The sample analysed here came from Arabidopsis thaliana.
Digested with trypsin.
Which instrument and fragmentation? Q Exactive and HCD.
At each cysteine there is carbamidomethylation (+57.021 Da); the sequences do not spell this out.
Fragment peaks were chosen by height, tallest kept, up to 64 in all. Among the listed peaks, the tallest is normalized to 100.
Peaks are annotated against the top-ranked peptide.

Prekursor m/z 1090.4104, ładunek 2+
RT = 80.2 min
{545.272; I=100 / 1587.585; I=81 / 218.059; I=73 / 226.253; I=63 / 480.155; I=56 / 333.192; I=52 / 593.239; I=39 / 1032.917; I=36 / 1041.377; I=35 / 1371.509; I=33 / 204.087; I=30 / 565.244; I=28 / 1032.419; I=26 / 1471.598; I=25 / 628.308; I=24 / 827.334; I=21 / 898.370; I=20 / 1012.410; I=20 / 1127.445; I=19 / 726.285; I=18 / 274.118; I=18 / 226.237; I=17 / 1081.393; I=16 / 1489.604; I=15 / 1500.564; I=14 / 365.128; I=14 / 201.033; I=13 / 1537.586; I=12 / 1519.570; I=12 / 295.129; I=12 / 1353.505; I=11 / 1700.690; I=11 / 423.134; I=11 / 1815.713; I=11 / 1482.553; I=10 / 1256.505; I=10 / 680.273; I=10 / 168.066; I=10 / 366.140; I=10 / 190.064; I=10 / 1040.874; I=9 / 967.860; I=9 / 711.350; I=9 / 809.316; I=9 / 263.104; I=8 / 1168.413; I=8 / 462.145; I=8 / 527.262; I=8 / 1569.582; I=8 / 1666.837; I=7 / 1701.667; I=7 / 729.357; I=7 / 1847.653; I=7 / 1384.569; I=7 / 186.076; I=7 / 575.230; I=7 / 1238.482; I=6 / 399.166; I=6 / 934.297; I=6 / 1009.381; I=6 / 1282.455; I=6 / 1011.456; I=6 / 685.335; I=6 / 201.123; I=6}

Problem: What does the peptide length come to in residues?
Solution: Peptide length = 18 residues.

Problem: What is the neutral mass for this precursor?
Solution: Mass (neutral) 2178.806 Da, computed as (m/z − 1.00728) × 2.

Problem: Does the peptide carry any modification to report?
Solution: Yes; phosphorylation on T14.

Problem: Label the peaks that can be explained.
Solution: 545.272 y(4); 1587.585 y(13); 218.059 b(2); 480.155 b(4); 333.192 y(2); 593.239 b(5); 1371.509 y(11); 565.244 a(5); 628.308 y(5)-98; 827.334 y(6); 898.370 y(7); 1012.410 y(8); 1127.445 y(9); 726.285 y(5); 1489.604 y(13)-98; 1500.564 y(12); 365.128 b(3); 1537.586 b(14)-98; 1353.505 b(12); 423.134 CFD internal; 1815.713 y(15); 1482.553 y(12)-18; 680.273 b(6); 190.064 a(2); 809.316 b(7); 263.104 FD internal; 1168.413 b(10); 462.145 b(4)-18; 527.262 y(4)-18; 1569.582 y(13)-18; 729.357 y(6)-98; 575.230 b(5)-18; 1238.482 y(10)-18; 399.166 PDW internal; 1282.455 b(11); 201.123 IS internal

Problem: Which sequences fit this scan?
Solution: GCFDISEDEDNATT[+79.9663]PDWK (99%)

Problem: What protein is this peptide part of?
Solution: Protein kinase domain-containing protein (At5g14720, A0A384KAM9), residues 416 to 433; it is shared, with other genes numbering 2.

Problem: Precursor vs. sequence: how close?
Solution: Compared with the calculated m/z (1090.4117), the error amounts to -1.2 ppm.

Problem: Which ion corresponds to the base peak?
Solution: mz=545.272; ion=y(4); description=the last 4 residues (PDWK), charge 1+

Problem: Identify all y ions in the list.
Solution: y2, y4, y5, y6, y7, y8, y9, y11, y12, y13 and y15.